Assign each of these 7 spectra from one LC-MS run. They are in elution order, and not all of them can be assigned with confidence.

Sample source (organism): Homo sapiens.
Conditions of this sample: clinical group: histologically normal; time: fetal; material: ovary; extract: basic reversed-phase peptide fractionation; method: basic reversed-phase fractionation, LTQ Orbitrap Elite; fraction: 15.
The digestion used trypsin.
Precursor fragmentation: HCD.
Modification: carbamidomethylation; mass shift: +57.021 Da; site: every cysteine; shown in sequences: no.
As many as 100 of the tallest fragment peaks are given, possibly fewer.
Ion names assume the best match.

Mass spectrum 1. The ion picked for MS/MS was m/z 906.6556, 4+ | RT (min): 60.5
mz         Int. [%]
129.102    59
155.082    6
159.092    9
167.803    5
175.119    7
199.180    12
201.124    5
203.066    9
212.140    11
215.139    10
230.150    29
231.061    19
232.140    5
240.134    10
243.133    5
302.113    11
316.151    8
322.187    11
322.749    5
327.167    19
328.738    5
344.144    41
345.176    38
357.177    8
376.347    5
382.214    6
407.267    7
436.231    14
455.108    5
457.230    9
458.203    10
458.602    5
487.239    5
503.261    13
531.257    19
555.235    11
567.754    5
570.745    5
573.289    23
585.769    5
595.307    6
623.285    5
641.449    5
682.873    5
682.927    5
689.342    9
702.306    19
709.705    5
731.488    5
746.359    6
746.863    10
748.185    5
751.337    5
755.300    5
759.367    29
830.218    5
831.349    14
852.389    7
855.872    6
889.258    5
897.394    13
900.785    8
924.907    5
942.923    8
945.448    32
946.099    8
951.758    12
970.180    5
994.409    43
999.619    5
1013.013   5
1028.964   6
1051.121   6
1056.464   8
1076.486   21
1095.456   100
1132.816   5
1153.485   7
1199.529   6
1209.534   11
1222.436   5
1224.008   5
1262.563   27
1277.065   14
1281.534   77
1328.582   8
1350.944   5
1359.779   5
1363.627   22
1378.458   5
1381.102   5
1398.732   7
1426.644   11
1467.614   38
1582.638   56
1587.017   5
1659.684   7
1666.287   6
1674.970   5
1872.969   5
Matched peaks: 159.092 [immonium W] | 175.119 [y1] | 203.066 [a2] | 231.061 [b2] | 316.151 [a3] | 322.187 [y2] | 344.144 [b3] | 357.177 [int(IEN)] | 436.231 [y3] | 457.230 [b4] | 573.289 [y4] | 746.359 [y10++] | 746.863 [y10++ M+1] | 759.367 [y5] | 945.448 [y6] | 1028.964 [y15++] | 1076.486 [y7] | 1199.529 [y18-H2O++] | 1262.563 [y8] | 1277.065 [y19++] | 1363.627 [y9] | 1426.644 [y22++]
Candidate: DDIIENAPTTHTEEYSGEEKTWMWWHNFR selected as M+1 (prob. 0.90)
Explained intensity: 27% | Neutral mass: 3622.593 Da (M+1 peak)

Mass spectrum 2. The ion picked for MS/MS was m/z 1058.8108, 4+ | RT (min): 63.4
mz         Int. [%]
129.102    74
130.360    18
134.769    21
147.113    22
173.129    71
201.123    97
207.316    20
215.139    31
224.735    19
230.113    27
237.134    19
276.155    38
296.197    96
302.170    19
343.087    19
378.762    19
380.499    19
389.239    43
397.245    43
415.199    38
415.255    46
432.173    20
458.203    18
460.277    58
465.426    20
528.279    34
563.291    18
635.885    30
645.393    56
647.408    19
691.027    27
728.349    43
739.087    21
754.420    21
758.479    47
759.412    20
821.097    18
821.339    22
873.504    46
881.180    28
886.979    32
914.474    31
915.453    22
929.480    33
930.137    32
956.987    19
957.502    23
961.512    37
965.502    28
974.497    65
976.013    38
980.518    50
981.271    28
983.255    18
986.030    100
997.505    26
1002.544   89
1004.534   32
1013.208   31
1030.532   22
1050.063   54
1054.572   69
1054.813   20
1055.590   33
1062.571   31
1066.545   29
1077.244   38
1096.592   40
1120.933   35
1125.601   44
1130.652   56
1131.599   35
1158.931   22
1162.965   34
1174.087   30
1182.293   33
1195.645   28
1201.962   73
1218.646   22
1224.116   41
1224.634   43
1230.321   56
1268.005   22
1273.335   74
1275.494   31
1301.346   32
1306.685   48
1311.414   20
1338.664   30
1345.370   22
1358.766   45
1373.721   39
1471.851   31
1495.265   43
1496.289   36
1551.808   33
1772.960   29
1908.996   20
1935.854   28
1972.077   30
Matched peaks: 129.102 [y1-H2O] | 147.113 [y1] | 173.129 [a2] | 201.123 [b2] | 215.139 [int(LT)] | 237.134 [int(VH)] | 276.155 [y2] | 296.197 [b3-H2O] | 302.170 [int(SLT)] | 389.239 [y3] | 397.245 [b4-H2O] | 415.255 [b4] | 460.277 [y4] | 645.393 [y6] | 728.349 [b7-H2O] | 758.479 [y7] | 873.504 [y8] | 886.979 [y16++] | 956.987 [b18++] | 980.518 [y36++++] | 986.030 [y18++] | 1002.544 [y9] | 1054.572 [y19++] | 1130.652 [y10] | 1131.599 [b21++] | 1158.931 [b32+++] | 1162.965 [y32+++] | 1230.321 [y34+++] | 1273.335 [y35+++] | 1358.766 [y12] | 1373.721 [y38+++] | 1471.851 [y13] | 1495.265 [b28++] | 1551.808 [b29++] | 1772.960 [y16]
Candidate: LSLTQ[+0.9840]SDISHIGSMRVEGIVHPTTAEIDLKEDIGKALEK (prob. 0.80) / LSLTQSDISHIGSMRVEGIVHPTTAEIDLKEDIGKALEK selected as M+1 (prob. 0.20)
Deamidation and a 13C precursor both add about 1 Da.
Neutral mass: 4231.214 Da

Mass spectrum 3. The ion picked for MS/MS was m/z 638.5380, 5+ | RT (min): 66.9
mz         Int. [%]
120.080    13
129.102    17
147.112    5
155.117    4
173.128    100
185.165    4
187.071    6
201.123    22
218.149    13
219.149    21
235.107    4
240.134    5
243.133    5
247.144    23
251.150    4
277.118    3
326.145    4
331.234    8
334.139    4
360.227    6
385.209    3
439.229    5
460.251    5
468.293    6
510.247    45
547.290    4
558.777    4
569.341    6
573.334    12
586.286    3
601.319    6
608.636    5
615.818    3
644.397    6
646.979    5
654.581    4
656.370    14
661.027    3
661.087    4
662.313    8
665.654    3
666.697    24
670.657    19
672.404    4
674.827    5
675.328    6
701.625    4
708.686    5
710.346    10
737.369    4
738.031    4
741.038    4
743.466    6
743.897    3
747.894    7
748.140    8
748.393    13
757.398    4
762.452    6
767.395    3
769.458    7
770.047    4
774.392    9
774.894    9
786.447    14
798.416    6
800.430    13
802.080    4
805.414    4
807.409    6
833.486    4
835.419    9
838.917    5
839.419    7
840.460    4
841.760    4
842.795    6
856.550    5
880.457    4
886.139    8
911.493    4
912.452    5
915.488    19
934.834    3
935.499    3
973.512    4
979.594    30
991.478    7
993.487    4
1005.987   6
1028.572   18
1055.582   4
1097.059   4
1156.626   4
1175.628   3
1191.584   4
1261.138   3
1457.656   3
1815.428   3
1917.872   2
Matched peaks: 120.080 [immonium F] | 129.102 [y1-H2O] | 147.112 [y1] | 173.128 [a2] | 201.123 [b2] | 218.149 [y2] | 326.145 [int(STH)] | 331.234 [y3] | 334.139 [int(ADF)] | 439.229 [int(ISTH)] | 468.293 [y4] | 569.341 [y5] | 608.636 [b16+++] | 656.370 [y6] | 666.697 [y17+++] | 737.369 [b19+++] | 769.458 [y7] | 807.409 [b21+++] | 842.795 [y22+++] | 912.452 [b16++] | 934.834 [y24+++] | 979.594 [y9] | 1191.584 [b11]
Candidate: SLADFEKALTDYRAELRDDPIISTHLAK (prob. 0.90)
Explained intensity: 37% | Neutral mass: 3187.654 Da

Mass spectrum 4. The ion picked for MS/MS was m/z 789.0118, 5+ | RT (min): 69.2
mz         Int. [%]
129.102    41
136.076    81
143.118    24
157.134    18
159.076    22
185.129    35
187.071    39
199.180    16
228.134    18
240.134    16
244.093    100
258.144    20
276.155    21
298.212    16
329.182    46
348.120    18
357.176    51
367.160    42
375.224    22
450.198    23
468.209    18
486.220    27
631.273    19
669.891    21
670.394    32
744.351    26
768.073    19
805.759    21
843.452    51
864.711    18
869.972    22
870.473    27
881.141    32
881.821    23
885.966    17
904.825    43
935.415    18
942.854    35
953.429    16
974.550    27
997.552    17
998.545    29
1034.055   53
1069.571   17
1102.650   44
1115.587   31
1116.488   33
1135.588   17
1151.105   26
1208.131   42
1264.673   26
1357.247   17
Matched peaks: 129.102 [y1-H2O] | 136.076 [immonium Y] | 157.134 [int(LA-CO)] | 159.076 [a2] | 185.129 [int(LA)] | 187.071 [b2] | 228.134 [int(LN)] | 244.093 [b3] | 258.144 [y2-H2O] | 276.155 [y2] | 298.212 [int(LAL)] | 329.182 [a4] | 357.176 [b4] | 367.160 [int(PGPD)] | 375.224 [y3] | 468.209 [b5-H2O] | 486.220 [b5] | 631.273 [int(PGPDTY)] | 669.891 [y11++] | 670.394 [y11++ M+1] | 805.759 [y21+++] | 843.452 [y22+++] | 869.972 [y15++] | 870.473 [y15++ M+1] | 881.141 [y23+++] | 904.825 [y24+++] | 935.415 [b10-H2O] | 953.429 [b10] | 974.550 [y8] | 998.545 [y17++] | 1034.055 [y18++] | 1102.650 [y9] | 1115.587 [y19++] | 1116.488 [b11] | 1151.105 [y20++] | 1208.131 [y21++] | 1264.673 [y22++]
Candidate: DAGIEPGPDTYLALLNAYAEKGDIDHVKQTLEKVEK (prob. 0.99)
Explained intensity: 80% | Neutral mass: 3940.023 Da

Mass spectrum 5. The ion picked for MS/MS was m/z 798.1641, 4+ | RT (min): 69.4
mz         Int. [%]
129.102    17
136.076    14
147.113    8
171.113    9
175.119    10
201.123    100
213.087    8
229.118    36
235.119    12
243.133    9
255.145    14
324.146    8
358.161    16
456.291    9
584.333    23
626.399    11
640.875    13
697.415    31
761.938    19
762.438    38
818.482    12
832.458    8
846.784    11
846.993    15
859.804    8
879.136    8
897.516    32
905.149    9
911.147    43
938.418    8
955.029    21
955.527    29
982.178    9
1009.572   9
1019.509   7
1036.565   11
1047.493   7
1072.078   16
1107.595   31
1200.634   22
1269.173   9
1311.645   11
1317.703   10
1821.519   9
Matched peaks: 136.076 [immonium Y] | 171.113 [int(GL)] | 175.119 [y1] | 201.123 [a2] | 229.118 [b2] | 235.119 [int(PH)] | 243.133 [int(LE)] | 255.145 [y2-NH3] | 324.146 [int(HW)] | 358.161 [b3] | 456.291 [y4] | 584.333 [y11++] | 626.399 [y6] | 640.875 [y12++] | 697.415 [y13++] | 761.938 [y14++] | 818.482 [y15++] | 846.993 [y16++] | 897.516 [y17++] | 911.147 [y25+++] | 955.029 [y18++] | 955.527 [y18++ M+1] | 1036.565 [y19++] | 1047.493 [b9] | 1072.078 [y20++] | 1107.595 [y21++] | 1200.634 [y22++] | 1269.173 [y23++] | 1317.703 [y24++]
Candidate: DLETPPHWAAYDTGLELLGRQEAGLALPR (prob. 0.99)
Explained intensity: 78% | Neutral mass: 3188.627 Da

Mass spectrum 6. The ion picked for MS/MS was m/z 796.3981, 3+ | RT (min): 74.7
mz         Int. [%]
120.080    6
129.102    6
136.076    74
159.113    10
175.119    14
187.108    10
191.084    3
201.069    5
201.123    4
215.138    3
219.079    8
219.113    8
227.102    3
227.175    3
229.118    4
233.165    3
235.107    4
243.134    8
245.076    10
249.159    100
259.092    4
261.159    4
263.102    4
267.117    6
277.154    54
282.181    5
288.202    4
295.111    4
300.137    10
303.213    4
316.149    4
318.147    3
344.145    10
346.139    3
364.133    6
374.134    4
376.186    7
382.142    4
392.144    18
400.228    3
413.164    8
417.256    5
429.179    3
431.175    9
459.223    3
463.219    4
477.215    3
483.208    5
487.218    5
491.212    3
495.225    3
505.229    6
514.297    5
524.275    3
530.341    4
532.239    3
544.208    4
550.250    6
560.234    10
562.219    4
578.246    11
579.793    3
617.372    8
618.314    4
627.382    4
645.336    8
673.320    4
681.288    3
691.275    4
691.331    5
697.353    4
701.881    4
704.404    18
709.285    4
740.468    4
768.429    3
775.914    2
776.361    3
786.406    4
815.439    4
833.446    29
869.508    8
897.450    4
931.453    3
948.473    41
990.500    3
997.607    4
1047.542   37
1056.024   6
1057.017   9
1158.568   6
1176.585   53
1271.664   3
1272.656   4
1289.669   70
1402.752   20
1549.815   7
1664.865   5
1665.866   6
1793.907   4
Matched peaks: 120.080 [immonium F] | 136.076 [immonium Y] | 159.113 [int(SV-CO)] | 175.119 [y1] | 187.108 [int(SV)] | 191.084 [int(MS-CO)] | 201.069 [int(MS-H2O)] | 201.123 [int(SL)] | 215.138 [int(LE-CO)] | 219.079 [int(MS)] | 227.175 [int(IL)] | 229.118 [int(VE)] | 233.165 [int(FI-CO)] | 235.107 [int(DF-CO)] | 243.134 [int(LE)] | 245.076 [int(ED)] | 249.159 [a2] | 261.159 [int(FI)] | 263.102 [int(DF)] | 267.117 [int(YM-CO)] | 277.154 [b2] | 295.111 [int(YM)] | 300.137 [int(MSV-H2O)] | 303.213 [y2] | 316.149 [int(SVE)] | 318.147 [int(MSV)] | 344.145 [int(VED)] | 364.133 [int(YMS-H2O)] | 374.134 [int(EDF-H2O)] | 376.186 [int(DFI)] | 382.142 [int(YMS)] | 392.144 [int(EDF)] | 400.228 [y3-NH3] | 417.256 [y3] | 431.175 [int(SVED)] | 477.215 [b4-H2O] | 491.212 [int(VEDF)] | 495.225 [b4] | 505.229 [int(EDFI)] | 524.275 [y9++] | 530.341 [y4] | 579.793 [y10-H2O++] | 617.372 [y5] | 645.336 [y11++] | 701.881 [y12++] | 704.404 [y6] | 815.439 [y7-H2O] | 833.446 [y7] | 897.450 [y15++] | 931.453 [y8-NH3] | 948.473 [y8] | 990.500 [y17++] | 1047.542 [y9] | 1056.024 [y18++] | 1158.568 [y10-H2O] | 1176.585 [y10] | 1271.664 [y11-H2O] | 1272.656 [y11-H2O M+1] | 1289.669 [y11] | 1402.752 [y12] | 1549.815 [y13]
Candidate: LYMSVEDFILEVDESSLNKR (prob. 0.99)
Explained intensity: 81% | Neutral mass: 2386.172 Da

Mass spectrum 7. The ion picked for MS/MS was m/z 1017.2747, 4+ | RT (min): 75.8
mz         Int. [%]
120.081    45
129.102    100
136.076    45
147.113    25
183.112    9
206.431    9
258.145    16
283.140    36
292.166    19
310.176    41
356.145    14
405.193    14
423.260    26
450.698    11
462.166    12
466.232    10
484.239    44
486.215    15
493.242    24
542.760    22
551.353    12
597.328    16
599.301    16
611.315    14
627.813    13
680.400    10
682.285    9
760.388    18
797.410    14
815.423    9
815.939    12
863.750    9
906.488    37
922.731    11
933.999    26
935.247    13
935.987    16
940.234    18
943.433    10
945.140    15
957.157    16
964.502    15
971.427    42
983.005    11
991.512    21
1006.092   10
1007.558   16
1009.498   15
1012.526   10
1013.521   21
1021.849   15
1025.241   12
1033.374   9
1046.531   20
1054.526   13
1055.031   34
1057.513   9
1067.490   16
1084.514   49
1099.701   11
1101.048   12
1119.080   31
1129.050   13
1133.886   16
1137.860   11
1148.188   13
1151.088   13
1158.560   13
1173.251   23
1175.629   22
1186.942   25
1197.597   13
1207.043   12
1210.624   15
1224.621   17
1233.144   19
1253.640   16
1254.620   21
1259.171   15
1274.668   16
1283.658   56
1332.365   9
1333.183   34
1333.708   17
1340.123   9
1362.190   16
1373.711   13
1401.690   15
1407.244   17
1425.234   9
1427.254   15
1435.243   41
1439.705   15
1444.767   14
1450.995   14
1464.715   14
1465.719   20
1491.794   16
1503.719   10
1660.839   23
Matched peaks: 120.081 [immonium F] | 129.102 [y1-H2O] | 136.076 [immonium Y] | 147.113 [y1] | 183.112 [a2] | 258.145 [int(EK)] | 292.166 [y2-H2O] | 310.176 [y2] | 356.145 [int(PEE)] | 423.260 [y3] | 450.698 [b8++] | 462.166 [int(TECA)] | 484.239 [int(PEEK)] | 486.215 [b9++] | 493.242 [b5-NH3] | 542.760 [b10++] | 551.353 [y4] | 597.328 [int(PEEKL)] | 599.301 [b11++] | 611.315 [b6] | 627.813 [b12++] | 680.400 [y5] | 760.388 [int(PEEKLY)] | 906.488 [y7] | 943.433 [a9] | 957.157 [y24+++] | 971.427 [b9] | 1046.531 [y17-NH3++] | 1055.031 [y17++] | 1067.490 [b10-NH3] | 1084.514 [b10] | 1101.048 [b20++] | 1119.080 [y18++] | 1175.629 [y19++] | 1197.597 [b11] | 1224.621 [y20-NH3++] | 1233.144 [y20++] | 1254.620 [b12] | 1274.668 [y21-H2O++] | 1283.658 [y21++] | 1333.183 [y22++] | 1401.690 [b13] | 1435.243 [y24++] | 1491.794 [y25++]
Candidate: [-17.0265]-QVGNKTECALLGFVTDLKQDYQAVRNEVPEEKLYK (prob. 0.99)
Explained intensity: 58% | Neutral mass: 4065.070 Da